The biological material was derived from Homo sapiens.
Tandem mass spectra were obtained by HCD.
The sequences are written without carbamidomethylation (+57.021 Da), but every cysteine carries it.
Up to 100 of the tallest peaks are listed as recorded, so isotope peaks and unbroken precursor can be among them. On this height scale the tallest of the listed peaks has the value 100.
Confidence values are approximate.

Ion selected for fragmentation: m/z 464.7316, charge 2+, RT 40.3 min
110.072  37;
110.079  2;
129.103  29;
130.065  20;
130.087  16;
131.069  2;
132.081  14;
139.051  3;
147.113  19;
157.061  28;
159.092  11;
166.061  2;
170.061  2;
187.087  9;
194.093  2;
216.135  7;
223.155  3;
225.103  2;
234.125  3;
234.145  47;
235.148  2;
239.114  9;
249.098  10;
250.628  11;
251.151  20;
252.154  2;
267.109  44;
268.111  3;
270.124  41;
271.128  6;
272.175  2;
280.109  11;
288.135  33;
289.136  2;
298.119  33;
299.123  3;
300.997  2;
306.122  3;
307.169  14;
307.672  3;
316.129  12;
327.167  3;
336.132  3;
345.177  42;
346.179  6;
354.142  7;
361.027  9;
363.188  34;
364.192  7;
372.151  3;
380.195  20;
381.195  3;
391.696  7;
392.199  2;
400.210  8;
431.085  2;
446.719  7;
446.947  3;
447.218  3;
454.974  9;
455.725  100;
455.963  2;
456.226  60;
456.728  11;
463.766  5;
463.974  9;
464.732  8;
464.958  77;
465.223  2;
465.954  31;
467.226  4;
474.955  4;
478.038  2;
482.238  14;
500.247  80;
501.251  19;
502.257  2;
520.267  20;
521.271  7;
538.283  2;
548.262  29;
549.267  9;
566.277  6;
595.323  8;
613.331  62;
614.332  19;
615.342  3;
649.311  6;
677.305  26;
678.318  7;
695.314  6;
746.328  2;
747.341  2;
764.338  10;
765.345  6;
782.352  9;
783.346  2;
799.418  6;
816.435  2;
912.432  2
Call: EWLHESK 0.99
Modifications: none
Theoretical neutral mass: 927.4450 Da
Mass error: +3.9 ppm
Share of listed intensity explained: 73%
Backbone bonds with an ion: 6 of 6
Source protein: Aurora kinase A- and ninein-interacting protein (AUNIP, Q9H7T9)
Residues: 199-205
Organism: Homo sapiens
Explained peaks:
110.072 → imm. H
129.103 → y1-H2O
130.087 → y1-NH3
147.113 → y1
159.092 → imm. W
216.135 → y2-H2O
223.155 → internal LH-CO
234.145 → y2
235.148 → y2+i
239.114 → internal HE-CO
249.098 → internal HE-H2O
250.628 → y4^2
251.151 → internal LH
252.154 → internal LH+i
267.109 → internal HE
268.111 → internal HE+i
288.135 → a2
289.136 → a2+i
298.119 → b2-H2O
299.123 → b2-H2O+i
307.169 → y5^2
307.672 → y5^2+i
316.129 → b2
336.132 → internal HES-H2O
345.177 → y3-H2O
346.179 → y3-H2O+i
354.142 → internal HES
363.188 → y3
364.192 → y3+i
380.195 → internal LHE
381.195 → internal LHE+i
391.696 → y6-NH3^2
392.199 → y6-NH3^2+i
400.210 → y6^2
455.725 → precursor-H2O^2
456.226 → precursor-H2O^2+i
456.728 → precursor-H2O^2+2i
464.732 → precursor^2
467.226 → internal LHES
482.238 → y4-H2O
500.247 → y4
501.251 → y4+i
502.257 → y4+2i
538.283 → a4
548.262 → b4-H2O
549.267 → b4-H2O+i
566.277 → b4
595.323 → y5-H2O
613.331 → y5
614.332 → y5+i
677.305 → b5-H2O
695.314 → b5
764.338 → b6-H2O
765.345 → b6-H2O+i
782.352 → b6
799.418 → y6